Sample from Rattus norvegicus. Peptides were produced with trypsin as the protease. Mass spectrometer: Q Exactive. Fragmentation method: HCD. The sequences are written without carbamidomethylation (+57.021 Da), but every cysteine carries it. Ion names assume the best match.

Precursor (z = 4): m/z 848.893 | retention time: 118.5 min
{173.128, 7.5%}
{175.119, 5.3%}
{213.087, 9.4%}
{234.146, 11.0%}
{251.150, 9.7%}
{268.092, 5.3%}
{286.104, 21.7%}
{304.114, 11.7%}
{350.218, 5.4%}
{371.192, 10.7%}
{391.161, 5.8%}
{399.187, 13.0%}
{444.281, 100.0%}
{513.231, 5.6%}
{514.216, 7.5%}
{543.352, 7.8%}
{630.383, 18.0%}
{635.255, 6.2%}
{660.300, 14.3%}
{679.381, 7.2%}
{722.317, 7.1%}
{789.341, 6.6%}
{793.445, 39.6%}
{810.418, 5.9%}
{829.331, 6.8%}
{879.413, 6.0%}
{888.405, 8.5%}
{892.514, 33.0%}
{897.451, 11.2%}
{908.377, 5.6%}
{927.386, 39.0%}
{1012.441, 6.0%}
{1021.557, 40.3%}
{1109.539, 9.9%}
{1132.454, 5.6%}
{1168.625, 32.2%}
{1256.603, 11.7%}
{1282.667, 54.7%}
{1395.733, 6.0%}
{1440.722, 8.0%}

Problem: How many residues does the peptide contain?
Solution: 30 residues.

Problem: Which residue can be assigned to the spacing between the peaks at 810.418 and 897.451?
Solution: Delta = 87.033; match: serine (S) (residue mass 87.032).

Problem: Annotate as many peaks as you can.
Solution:
- y16^2, 927.386
- b11, 1256.603
- b8, 897.451
- b10, 1109.539
- b2, 251.150
- b13, 1440.722
- y8-18^2, 514.216
- b6, 679.381
- y14^2, 829.331
- y5, 635.255
- y18^2, 1012.441
- b7, 810.418
- y7, 908.377
- y9, 1132.454
- b3, 350.218
- y1, 175.119

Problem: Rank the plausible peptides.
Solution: IHVSLEMSPDFLAVPVGSHEDSHCICGNER
Conf.: 99%